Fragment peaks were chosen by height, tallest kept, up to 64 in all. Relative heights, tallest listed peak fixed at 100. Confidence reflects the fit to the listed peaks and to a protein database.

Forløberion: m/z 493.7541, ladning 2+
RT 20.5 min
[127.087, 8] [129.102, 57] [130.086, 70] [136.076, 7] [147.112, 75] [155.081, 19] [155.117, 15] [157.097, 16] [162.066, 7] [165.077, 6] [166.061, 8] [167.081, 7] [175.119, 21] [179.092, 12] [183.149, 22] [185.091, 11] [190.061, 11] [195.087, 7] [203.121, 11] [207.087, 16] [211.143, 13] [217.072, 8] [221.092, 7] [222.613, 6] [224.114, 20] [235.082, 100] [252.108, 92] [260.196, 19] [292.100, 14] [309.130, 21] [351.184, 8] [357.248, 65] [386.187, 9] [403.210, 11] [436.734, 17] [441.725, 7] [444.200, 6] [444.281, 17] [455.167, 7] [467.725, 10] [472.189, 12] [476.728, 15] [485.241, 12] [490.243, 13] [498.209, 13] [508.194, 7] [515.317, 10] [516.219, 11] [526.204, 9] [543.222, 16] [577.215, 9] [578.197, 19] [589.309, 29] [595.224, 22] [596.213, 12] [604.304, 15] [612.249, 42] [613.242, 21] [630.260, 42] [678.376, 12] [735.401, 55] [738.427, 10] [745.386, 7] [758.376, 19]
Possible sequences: {"NHGYASPLK": "99%"}
PTMs: none
Theoretical neutral mass: 985.4981 Da
Precursor mass error: -4.5 ppm
Neutral mass: 985.494 Da
Labelled peaks:
235.082,b2-NH3
252.108,b2
147.112,y1
130.086,y1-NH3
357.248,y3
129.102,y1-H2O
735.401,y7
612.249,b6-H2O
630.260,b6
183.149,int. PL-CO
309.130,b3
224.114,a2
260.196,y2
436.734,y8++
444.281,y4
157.097,int. SP-CO
292.100,b3-NH3
211.143,int. PL
472.189,b4
485.241,prec-NH3++
678.376,y6
185.091,int. SP
515.317,y5
526.204,b5-NH3
195.087,int. HG
455.167,b4-NH3
136.076,Y immonium
221.092,int. GY
167.081,int. SP-H2O
444.200,a4

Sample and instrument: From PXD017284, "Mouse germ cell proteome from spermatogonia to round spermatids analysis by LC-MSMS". The sample was obtained from Mus musculus. Sample details: material: male germ cells; fraction: fraction 3. The proteins were cleaved with trypsin. Spectra were recorded on Q Exactive HF using HCD fragmentation.